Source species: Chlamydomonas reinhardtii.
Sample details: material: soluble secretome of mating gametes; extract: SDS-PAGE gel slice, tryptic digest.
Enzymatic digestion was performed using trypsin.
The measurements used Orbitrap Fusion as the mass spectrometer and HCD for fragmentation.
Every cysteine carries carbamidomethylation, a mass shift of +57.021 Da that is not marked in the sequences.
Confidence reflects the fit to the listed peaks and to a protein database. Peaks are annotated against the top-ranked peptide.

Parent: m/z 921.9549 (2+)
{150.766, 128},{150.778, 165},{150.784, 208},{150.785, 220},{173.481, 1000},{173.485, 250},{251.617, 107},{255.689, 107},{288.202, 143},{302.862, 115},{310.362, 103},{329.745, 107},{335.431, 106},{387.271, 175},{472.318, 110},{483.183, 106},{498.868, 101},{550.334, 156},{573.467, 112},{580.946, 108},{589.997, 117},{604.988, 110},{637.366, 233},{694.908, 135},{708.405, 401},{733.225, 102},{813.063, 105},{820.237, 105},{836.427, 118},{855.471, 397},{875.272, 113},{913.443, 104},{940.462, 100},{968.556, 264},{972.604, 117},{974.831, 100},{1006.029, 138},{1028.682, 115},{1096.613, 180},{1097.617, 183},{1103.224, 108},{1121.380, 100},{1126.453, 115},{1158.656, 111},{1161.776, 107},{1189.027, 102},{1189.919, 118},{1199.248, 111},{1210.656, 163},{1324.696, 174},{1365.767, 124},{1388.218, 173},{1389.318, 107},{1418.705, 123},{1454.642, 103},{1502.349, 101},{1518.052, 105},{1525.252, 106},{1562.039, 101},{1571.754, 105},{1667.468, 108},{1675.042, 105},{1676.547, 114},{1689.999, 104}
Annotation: y2 = 288.202, y3 = 387.271, y4 = 550.334, y5 = 637.366, y6 = 708.405, y7 = 855.471, y8 = 968.556, y9 = 1096.613, y10 = 1210.656, y11 = 1324.696, precursor-NH3++ = 913.443, y9 13C = 1097.617
Interpretation: SDQSTNNQLFASYVLR
Confidence: very strong
Could also be: none
Elemental formula: C79H123N23O28; Calculated mass: 1841.8908 Da; Precursor error: +2.4 ppm; Intensity explained: 27%; Backbone bonds with an ion: 10 of 15; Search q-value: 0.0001; Observed mass: 1841.895 Da; Residues whose order the peaks leave open: S1-T5, L15-R16